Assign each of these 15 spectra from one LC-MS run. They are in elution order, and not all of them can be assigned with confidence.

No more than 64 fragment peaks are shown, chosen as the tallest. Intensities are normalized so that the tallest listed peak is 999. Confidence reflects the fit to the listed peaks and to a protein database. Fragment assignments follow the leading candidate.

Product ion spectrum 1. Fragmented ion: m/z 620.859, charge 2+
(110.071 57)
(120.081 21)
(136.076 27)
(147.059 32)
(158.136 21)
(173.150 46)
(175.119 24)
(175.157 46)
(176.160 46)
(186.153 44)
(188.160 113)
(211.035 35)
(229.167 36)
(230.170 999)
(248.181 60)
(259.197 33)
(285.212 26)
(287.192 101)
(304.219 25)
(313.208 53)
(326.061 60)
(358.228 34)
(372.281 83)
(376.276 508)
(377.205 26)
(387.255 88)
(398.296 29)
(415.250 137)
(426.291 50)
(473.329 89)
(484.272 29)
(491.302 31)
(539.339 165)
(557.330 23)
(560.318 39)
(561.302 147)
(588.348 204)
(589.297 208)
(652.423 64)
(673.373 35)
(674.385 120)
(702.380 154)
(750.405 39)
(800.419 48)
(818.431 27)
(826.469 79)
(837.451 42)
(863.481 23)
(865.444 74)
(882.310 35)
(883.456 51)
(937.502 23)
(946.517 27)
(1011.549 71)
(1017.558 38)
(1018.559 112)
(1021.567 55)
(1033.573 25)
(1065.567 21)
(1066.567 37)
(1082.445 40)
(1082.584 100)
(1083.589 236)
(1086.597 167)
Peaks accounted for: 376.276: y1, 539.339: y2, 652.423: y3, 826.469: y4, 287.192: b1, 415.250: b3, 589.297: b4, 702.380: b5, 865.444: b6, 937.502: y6-NH3, 259.197: a1, 387.255: a3, 561.302: a4, 674.385: a5, 837.451: a6, 136.076: immonium Y, 230.170: cleaved tag
Rank 1: [+229.1629]-GGAC[+71.0371]IYK[+229.1629], fair, 75%

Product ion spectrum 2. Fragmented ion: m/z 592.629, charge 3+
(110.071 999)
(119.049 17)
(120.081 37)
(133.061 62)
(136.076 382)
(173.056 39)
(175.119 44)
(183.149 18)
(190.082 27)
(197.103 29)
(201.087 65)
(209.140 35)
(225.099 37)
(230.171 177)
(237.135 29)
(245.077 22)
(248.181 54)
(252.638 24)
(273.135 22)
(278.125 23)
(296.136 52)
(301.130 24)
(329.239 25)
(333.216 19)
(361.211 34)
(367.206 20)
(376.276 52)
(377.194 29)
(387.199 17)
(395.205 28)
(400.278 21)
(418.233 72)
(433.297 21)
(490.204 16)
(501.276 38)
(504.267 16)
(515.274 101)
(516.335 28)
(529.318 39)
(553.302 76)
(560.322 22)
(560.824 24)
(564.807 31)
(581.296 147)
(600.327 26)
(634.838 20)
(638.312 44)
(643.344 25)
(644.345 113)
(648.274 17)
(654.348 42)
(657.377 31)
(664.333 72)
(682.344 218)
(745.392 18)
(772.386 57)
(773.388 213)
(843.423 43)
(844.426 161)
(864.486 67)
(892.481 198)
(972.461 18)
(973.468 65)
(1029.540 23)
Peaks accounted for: 133.061: y1, 190.082: y2, 490.204: y4, 648.274: y6, 361.211: b1, 418.233: b2, 581.296: b3, 682.344: b4, 892.481: b6, 1029.540: b7, 515.274: b7++, 564.807: b8++, 600.327: b9++, 173.056: y2-NH3, 664.333: b4-H2O, 634.838: b10-H2O++, 333.216: a1, 553.302: a3, 654.348: a4, 864.486: a6, 197.103: internal-SH-CO, 209.140: internal-HV-CO, 225.099: internal-SH, 237.135: internal-HV, 273.135: internal-HY-CO, 278.125: internal-ASH-H2O, 296.136: internal-ASH, 301.130: internal-HY, 395.205: internal-HVAS, 110.071: immonium H, 136.076: immonium Y, 230.171: cleaved tag
Rank 1: (+229.16)-MGYTPLHVASHYGN, firm, 99%

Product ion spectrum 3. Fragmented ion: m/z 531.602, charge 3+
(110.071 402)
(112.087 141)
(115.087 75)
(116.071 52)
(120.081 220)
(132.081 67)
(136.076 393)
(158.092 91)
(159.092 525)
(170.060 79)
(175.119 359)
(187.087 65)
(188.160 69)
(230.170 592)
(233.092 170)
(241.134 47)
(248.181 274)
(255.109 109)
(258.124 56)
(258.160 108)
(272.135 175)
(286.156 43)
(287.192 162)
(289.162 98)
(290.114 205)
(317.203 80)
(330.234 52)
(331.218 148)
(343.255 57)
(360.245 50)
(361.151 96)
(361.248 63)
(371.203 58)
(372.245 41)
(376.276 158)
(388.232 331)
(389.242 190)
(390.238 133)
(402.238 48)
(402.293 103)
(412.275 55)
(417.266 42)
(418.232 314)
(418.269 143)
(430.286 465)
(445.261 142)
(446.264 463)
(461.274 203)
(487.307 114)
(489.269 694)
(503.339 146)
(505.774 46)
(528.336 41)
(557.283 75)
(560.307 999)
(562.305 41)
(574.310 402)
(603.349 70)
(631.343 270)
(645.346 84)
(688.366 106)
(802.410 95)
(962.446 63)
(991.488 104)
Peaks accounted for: none made
Rank 1: no reliable match

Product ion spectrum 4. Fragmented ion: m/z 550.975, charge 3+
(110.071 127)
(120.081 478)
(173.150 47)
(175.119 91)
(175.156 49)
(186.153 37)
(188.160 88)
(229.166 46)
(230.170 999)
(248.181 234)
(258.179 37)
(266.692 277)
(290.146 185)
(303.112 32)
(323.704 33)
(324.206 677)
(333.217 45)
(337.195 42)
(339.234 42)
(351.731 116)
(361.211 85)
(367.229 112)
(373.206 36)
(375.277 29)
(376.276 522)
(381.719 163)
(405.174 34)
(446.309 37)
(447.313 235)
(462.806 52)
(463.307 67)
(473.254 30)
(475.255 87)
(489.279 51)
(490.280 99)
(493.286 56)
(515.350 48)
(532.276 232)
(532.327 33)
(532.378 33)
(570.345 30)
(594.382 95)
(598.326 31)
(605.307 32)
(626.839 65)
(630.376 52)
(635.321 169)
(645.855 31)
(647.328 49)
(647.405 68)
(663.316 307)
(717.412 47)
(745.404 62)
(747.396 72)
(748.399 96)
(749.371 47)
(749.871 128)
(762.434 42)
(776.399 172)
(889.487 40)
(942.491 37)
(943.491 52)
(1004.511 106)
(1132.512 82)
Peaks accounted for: 376.276: y1, 532.378: y2, 266.692: y2++, 647.405: y3, 324.206: y3++, 762.434: y4, 381.719: y4++, 645.855: y9++, 361.211: b1, 475.255: b2, 532.276: b3, 663.316: b4, 776.399: b5, 889.487: b6, 1004.511: b7, 515.350: y2-NH3, 258.179: y2-NH3++, 630.376: y3-NH3, 745.404: y4-NH3, 373.206: y4-NH3++, 333.217: a1, 635.321: a4, 303.112: internal-NGM, 230.170: cleaved tag
Rank 1: (+229.16)-MNGMLLN(+0.98)DRK(+229.16), firm, 99%

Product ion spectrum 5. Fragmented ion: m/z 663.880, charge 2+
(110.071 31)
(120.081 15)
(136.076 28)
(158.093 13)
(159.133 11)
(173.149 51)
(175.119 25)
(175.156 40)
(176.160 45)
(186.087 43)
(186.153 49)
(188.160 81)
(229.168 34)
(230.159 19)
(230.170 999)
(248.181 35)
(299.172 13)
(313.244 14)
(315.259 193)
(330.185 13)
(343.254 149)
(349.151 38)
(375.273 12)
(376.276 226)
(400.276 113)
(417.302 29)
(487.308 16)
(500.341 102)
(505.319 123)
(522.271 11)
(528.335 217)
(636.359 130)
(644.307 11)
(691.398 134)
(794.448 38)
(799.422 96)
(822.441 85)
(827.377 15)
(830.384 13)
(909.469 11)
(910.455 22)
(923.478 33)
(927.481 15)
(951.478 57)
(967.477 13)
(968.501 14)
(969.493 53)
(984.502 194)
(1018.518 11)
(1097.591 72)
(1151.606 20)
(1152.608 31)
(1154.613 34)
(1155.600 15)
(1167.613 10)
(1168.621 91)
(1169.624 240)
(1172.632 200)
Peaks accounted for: 376.276: y1, 505.319: y2, 636.359: y3, 799.422: y4, 927.481: y5, 984.502: y6, 343.254: b1, 400.276: b2, 528.335: b3, 691.398: b4, 822.441: b5, 951.478: b6, 487.308: y2-H2O, 909.469: y5-H2O, 910.455: y5-NH3, 967.477: y6-NH3, 315.259: a1, 500.341: a3, 794.448: a5, 158.093: internal-GQ-CO, 186.087: internal-GQ, 349.151: internal-GQY, 136.076: immonium Y, 230.170: cleaved tag
Rank 1: (+229.16)-LGQYMEK(+229.16), firm, 99%

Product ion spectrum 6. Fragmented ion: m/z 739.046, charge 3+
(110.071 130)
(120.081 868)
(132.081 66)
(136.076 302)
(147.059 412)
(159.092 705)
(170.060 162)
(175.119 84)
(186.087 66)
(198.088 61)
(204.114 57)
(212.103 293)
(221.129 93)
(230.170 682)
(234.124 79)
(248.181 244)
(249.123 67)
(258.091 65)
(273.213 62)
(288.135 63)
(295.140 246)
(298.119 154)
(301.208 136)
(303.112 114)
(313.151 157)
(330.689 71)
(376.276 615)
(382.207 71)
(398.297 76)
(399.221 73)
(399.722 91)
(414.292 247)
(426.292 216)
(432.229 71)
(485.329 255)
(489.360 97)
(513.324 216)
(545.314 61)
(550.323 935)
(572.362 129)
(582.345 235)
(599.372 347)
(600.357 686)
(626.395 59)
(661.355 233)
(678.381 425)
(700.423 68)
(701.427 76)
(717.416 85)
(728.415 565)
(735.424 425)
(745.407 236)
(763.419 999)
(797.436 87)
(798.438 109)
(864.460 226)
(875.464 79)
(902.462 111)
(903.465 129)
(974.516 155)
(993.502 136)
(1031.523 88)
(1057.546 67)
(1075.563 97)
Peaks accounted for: 376.276: y1, 550.323: y2, 678.381: y3, 864.460: y4, 993.502: y5, 426.292: b2, 513.324: b3, 600.357: b4, 763.419: b5, 974.516: b7, 1075.563: b8, 661.355: y3-NH3, 582.345: b4-H2O, 745.407: b5-H2O, 1057.546: b8-H2O, 398.297: a2, 485.329: a3, 572.362: a4, 735.424: a5, 212.103: internal-PN, 221.129: internal-TF-CO, 249.123: internal-TF, 295.140: internal-PNT-H2O, 303.112: internal-QC[+71.0371], 313.151: internal-PNT, 120.081: immonium F, 136.076: immonium Y, 159.092: immonium W, 230.170: cleaved tag
Rank 1: [+229.1629]-PVSSYPNTFEWQC[+71.0371]K[+229.1629], good, 90%

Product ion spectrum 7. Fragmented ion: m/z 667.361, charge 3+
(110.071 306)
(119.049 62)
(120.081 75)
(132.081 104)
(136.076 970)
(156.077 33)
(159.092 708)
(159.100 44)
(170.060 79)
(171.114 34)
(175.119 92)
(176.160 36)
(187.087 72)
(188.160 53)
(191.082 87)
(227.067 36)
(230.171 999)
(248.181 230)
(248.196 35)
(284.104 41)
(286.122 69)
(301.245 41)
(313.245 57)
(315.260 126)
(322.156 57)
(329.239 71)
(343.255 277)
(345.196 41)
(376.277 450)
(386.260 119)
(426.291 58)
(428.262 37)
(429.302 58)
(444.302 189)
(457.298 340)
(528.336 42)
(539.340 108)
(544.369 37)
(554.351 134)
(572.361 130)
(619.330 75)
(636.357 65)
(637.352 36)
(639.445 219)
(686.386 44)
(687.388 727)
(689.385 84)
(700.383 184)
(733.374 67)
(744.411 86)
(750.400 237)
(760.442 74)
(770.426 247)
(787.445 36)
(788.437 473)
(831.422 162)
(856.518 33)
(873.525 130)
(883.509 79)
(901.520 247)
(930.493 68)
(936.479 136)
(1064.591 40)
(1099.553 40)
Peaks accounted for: 376.277: y1, 539.340: y2, 636.357: y3, 750.400: y4, 936.479: y5, 343.255: b1, 444.302: b2, 572.361: b3, 687.388: b4, 788.437: b5, 901.520: b6, 1064.591: b7, 619.330: y3-NH3, 733.374: y4-NH3, 426.291: b2-H2O, 554.351: b3-H2O, 770.426: b5-H2O, 883.509: b6-H2O, 315.260: a1, 544.369: a3, 760.442: a5, 873.525: a6, 136.076: immonium Y, 159.092: immonium W, 230.171: cleaved tag
Rank 1: (+229.16)-ITQDTLYWNN(-17.03)YK(+229.16), tentative, 40%

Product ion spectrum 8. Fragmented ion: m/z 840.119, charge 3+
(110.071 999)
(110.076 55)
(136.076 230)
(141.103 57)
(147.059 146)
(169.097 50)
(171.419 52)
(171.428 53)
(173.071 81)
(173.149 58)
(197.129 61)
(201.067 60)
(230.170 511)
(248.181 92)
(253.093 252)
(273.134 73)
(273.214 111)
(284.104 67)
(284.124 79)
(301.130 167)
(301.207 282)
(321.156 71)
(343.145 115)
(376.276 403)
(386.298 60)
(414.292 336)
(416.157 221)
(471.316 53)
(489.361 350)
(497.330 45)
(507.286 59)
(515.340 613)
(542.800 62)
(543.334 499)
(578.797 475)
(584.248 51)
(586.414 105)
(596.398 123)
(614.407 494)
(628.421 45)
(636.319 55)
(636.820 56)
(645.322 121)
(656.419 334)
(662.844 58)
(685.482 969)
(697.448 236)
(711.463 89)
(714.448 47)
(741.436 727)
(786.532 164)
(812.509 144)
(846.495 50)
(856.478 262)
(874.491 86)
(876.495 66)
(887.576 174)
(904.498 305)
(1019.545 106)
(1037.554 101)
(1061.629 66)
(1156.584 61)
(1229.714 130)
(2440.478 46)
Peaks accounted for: 376.276: y1, 489.361: y2, 685.482: y4, 786.532: y5, 887.576: y6, 1061.629: y7, 1229.714: y9, 301.207: b1, 414.292: b2, 543.334: b3, 656.419: b4, 874.491: b5, 1037.554: b6, 645.322: b8++, 856.478: b5-H2O, 1019.545: b6-H2O, 636.319: b8-H2O++, 273.214: a1, 386.298: a2, 515.340: a3, 628.421: a4, 846.495: a5, 141.103: internal-PA-CO, 169.097: internal-PA, 197.129: internal-PV, 253.093: internal-HD, 273.134: internal-YH-CO, 284.124: internal-DPA, 301.130: internal-YH, 343.145: internal-PAC[+71.0371], 416.157: internal-YHD, 110.071: immonium H, 136.076: immonium Y, 230.170: cleaved tag, 636.820: b8-H2O++ 13C
Rank 1: [+229.1629]-AIELW[+31.9898]YHDPAC[+71.0371]TTPVLK[+229.1629], tentative, 40%

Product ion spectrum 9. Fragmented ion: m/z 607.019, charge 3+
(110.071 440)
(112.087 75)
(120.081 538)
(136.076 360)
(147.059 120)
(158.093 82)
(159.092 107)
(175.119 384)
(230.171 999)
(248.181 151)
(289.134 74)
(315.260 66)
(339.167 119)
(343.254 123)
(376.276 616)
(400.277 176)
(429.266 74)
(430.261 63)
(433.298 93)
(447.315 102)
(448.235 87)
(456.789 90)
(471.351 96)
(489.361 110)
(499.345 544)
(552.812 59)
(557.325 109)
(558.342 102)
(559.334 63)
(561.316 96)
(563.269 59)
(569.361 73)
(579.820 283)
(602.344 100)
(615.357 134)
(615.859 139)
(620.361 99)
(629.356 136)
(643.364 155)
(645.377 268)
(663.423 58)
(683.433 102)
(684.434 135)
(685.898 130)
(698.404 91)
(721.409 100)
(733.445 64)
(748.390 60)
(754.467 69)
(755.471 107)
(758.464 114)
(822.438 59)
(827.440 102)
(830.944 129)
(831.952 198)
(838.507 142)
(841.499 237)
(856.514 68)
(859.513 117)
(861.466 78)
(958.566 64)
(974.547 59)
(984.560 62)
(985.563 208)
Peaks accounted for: 376.276: y1, 748.390: y4, 861.466: y5, 343.254: b1, 558.342: b3, 645.377: b4, 758.464: b5, 859.513: b6, 958.566: b7, 841.499: b6-H2O, 315.260: a1, 230.171: cleaved tag
Rank 1: [+229.1629]-ITNSLTVLC[+71.0371]S[-18.0106]EK[+229.1629], speculative, 30% or [+229.1629]-ITNSLTVLC[+71.0371]SE[-18.0106]K[+229.1629], speculative, 10%

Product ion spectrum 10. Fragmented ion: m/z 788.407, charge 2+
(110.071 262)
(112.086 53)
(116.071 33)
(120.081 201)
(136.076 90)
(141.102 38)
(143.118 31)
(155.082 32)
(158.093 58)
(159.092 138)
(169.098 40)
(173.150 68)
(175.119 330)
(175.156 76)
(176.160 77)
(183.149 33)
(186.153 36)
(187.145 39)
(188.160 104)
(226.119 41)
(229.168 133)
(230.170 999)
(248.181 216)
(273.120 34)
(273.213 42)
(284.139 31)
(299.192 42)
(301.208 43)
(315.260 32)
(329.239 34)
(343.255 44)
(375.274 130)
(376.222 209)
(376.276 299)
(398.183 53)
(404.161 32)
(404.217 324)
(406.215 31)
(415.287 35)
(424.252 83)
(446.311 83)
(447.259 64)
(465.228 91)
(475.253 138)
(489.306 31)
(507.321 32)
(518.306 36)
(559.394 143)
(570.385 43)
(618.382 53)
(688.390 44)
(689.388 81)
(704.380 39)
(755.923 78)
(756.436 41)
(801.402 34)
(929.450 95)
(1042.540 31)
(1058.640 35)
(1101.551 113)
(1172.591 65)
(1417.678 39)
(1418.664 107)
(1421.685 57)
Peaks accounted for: 175.119: y1, 704.380: y6, 1101.551: y9, 1172.591: y10, 404.217: b1, 475.253: b2, 929.450: b6, 1042.540: b7, 158.093: y1-NH3, 273.120: y2-NH3, 404.161: y3-NH3, 376.222: a1, 447.259: a2, 398.183: internal-PWN, 112.086: immonium R-NH3, 159.092: immonium W, 230.170: cleaved tag
Rank 1: [+229.1629]-C[+71.0371]APWNGLLMDR, fair, 75%

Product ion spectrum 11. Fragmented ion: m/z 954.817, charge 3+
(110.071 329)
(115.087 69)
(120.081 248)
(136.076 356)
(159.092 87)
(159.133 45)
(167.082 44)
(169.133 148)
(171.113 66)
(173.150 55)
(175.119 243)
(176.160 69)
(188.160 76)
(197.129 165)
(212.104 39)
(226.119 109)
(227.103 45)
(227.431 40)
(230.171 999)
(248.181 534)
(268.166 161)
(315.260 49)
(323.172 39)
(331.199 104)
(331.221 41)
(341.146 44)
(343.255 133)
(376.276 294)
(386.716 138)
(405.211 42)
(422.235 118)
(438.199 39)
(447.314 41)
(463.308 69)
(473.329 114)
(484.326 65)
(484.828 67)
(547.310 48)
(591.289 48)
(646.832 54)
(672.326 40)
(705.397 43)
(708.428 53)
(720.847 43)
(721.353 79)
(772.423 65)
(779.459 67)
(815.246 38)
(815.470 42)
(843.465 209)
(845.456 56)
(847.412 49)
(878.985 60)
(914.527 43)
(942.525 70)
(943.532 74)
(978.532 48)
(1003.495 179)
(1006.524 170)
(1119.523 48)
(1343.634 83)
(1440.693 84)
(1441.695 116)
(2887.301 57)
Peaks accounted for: 175.119: y1, 405.211: y3, 591.289: y4, 847.412: y6, 1003.495: y8, 1343.634: y11, 672.326: y11++, 1440.693: y12, 720.847: y12++, 343.255: b1, 547.310: b3, 772.423: b5, 843.465: b6, 1006.524: b7, 708.428: b5-CH4SO, 779.459: b6-CH4SO, 942.525: b7-CH4SO, 315.260: a1, 815.470: a6, 978.532: a7, 268.166: internal-PVA, 323.172: internal-PPQ, 341.146: internal-PQD, 438.199: internal-PPQD, 120.081: immonium F, 136.076: immonium Y, 159.092: immonium W, 230.171: cleaved tag, 721.353: y12++ 13C, 943.532: b7-CH4SO 13C, 1441.695: y12 13C
Rank 1: (+229.16)-LM(+15.99)GPQAYPVAFPPQDGVQQWTER at M+2, firm, 99%

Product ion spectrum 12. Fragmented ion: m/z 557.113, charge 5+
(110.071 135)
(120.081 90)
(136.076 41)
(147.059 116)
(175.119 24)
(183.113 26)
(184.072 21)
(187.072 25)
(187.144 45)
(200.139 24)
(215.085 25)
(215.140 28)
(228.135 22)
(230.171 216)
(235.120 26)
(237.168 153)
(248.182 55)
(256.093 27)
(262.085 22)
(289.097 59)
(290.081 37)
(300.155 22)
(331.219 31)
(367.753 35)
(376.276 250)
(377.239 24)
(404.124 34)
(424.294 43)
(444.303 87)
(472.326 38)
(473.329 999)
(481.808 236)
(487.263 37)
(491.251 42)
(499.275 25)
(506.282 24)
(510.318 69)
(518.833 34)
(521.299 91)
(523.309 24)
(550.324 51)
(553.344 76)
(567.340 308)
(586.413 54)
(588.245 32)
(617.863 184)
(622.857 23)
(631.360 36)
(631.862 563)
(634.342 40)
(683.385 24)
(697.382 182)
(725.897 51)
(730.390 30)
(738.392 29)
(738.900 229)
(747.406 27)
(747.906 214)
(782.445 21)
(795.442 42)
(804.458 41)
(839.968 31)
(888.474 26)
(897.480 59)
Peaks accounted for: 376.276: y1, 473.329: y2, 237.168: y2++, 586.413: y3, 367.753: b2++, 424.294: b3++, 481.808: b4++, 510.318: b5++, 567.340: b6++, 631.862: b7++, 697.382: b8++, 747.906: b9++, 839.968: b11++, 897.480: b12++, 622.857: b7-H2O++, 738.900: b9-H2O++, 795.442: b10-H2O++, 888.474: b12-H2O++, 187.072: internal-AD, 187.144: internal-TL-CO, 200.139: internal-NL-CO, 215.140: internal-TL, 228.135: internal-NL, 262.085: internal-DC[+71.0371]-CO, 289.097: internal-C[+71.0371]N, 290.081: internal-DC[+71.0371], 300.155: internal-LAD, 404.124: internal-DC[+71.0371]N, 120.081: immonium F, 230.171: cleaved tag
Rank 1: [+229.1629]-K[+229.1629]FLDGNEMTLADC[+71.0371]NLLPK[+229.1629] at M+1, good, 90%

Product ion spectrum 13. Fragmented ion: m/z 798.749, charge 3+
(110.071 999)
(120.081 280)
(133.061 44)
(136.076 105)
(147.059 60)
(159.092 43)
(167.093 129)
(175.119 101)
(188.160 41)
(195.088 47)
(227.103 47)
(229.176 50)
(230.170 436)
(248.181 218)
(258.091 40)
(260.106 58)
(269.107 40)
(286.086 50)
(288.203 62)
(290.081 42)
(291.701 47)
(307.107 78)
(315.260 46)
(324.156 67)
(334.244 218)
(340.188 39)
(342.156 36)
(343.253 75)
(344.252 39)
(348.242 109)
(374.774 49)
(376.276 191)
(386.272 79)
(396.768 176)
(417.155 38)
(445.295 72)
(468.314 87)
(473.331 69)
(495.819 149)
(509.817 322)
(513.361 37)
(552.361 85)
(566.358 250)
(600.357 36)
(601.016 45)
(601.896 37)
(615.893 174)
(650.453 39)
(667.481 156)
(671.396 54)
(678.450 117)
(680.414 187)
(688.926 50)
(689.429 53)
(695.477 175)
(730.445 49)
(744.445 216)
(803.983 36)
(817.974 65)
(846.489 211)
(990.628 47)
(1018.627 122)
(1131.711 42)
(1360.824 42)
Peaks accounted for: 133.061: y1, 307.107: y2, 386.272: b1, 291.701: b3++, 695.477: b4, 348.242: b4++, 396.768: b5++, 445.295: b6++, 1018.627: b7, 509.817: b7++, 1131.711: b8, 566.358: b8++, 615.893: b9++, 680.414: b10++, 744.445: b11++, 817.974: b12++, 846.489: b13++, 290.081: y2-NH3, 417.155: y3-H2O, 468.314: b2-NH3, 678.450: b4-NH3, 667.481: a4, 990.628: a7, 167.093: internal-GH-CO, 195.088: internal-GH, 227.103: internal-PE, 260.106: internal-MQ, 269.107: internal-HM, 324.156: internal-PPE, 340.188: internal-PEL, 342.156: internal-FGH, 110.071: immonium H, 120.081: immonium F, 230.170: cleaved tag
Rank 1: [+229.1629]-RVPLPPELVEQFGHMQC[+71.0371]N, good, 90%

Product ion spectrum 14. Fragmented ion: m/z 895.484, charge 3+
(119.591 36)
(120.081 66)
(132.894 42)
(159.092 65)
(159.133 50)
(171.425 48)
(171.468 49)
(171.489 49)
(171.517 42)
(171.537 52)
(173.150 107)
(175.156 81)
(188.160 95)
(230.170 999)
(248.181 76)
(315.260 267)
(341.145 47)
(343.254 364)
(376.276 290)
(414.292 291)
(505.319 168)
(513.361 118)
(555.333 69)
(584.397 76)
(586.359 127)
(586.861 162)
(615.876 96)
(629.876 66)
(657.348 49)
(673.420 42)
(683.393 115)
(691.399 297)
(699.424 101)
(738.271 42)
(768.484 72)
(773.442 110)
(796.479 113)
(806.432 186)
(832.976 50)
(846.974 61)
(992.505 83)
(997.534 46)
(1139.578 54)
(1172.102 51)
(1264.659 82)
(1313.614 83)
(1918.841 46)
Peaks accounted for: 376.276: y1, 505.319: y2, 691.399: y3, 806.432: y4, 992.505: y5, 1139.578: y6, 1313.614: y7, 343.254: b1, 414.292: b2, 513.361: b3, 584.397: b4, 699.424: b5, 586.359: b7++, 629.876: b8++, 773.442: b10++, 846.974: b11++, 997.534: b13++, 315.260: a1, 120.081: immonium F, 159.092: immonium W, 230.170: cleaved tag, 586.861: b7++ 13C
Rank 1: [+229.1629]-IAVADK[+229.1629]DSIC[+71.0371]FWDWEK[+229.1629], good, 90%

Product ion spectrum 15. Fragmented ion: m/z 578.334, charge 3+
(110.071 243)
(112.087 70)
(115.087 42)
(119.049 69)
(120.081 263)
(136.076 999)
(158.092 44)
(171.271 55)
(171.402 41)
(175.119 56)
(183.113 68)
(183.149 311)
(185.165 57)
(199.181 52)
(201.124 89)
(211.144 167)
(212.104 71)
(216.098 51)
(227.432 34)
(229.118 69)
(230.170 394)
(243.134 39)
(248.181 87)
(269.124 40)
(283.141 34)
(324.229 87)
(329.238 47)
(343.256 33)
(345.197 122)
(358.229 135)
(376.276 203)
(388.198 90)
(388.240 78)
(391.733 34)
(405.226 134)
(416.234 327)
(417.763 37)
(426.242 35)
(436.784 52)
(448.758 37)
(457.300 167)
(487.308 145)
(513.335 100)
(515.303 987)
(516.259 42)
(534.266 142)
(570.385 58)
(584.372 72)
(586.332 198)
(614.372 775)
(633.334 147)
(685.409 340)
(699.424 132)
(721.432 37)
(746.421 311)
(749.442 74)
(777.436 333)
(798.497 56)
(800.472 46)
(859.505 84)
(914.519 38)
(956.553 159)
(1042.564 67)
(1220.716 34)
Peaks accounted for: 175.119: y1, 405.226: y3, 534.266: y4, 633.334: y5, 746.421: y6, 859.505: y7, 956.553: y8, 345.197: b1, 416.234: b2, 515.303: b3, 614.372: b4, 777.436: b5, 158.092: y1-NH3, 388.198: y3-NH3, 516.259: y4-H2O, 388.240: a2, 487.308: a3, 749.442: a5, 183.149: internal-PI-CO, 201.124: internal-VE-CO, 211.144: internal-PI, 229.118: internal-VE, 324.229: internal-PIL, 112.087: immonium R-NH3, 120.081: immonium F, 136.076: immonium Y, 230.170: cleaved tag
Rank 1: (+229.16)-DAVVYPILVEFT(-18.01)R, good, 90%

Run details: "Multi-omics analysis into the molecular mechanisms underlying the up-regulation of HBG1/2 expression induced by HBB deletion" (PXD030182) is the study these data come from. Sample: Homo sapiens. Recorded for this sample: strain: HUDEP2; material: cells; mixed conditions: wild type and HBB knockout. Digestion: trypsin. Fragmentation by HCD; spectra measured on LTQ Orbitrap.